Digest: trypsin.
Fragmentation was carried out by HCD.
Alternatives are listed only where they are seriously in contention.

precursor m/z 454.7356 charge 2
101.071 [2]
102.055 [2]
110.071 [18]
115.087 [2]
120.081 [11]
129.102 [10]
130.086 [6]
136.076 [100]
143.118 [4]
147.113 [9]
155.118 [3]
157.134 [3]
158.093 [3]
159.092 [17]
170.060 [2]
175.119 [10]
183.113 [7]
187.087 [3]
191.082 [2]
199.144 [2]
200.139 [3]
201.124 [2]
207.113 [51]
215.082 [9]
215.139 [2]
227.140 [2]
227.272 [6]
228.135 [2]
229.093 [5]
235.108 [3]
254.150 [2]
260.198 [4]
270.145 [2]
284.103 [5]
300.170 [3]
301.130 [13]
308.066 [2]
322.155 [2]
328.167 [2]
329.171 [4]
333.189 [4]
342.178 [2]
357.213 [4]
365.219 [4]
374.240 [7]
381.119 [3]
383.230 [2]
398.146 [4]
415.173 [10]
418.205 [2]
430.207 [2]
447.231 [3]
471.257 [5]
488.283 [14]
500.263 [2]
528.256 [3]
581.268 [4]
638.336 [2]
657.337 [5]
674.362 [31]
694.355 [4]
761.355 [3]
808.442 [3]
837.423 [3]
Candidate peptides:
- AYWNNLK: low, 60%
- AYWNNIK: low, 40%
Leucine and isoleucine cannot be told apart here.
Annotation, assuming the first: 147.113: y1; 260.198: y2; 374.240: y3; 488.283: y4; 674.362: y5; 837.423: y6; 235.108: b2; 129.102: y1-H2O; 130.086: y1-NH3; 357.213: y3-NH3; 471.257: y4-NH3; 657.337: y5-NH3; 329.171: y5-NH3++; 207.113: a2; 200.139: internal NL-CO; 228.135: internal NL; 229.093: internal NN; 301.130: internal WN; 342.178: internal NNL; 415.173: internal WNN; 528.256: internal WNNL; 136.076: immonium Y; 159.092: immonium W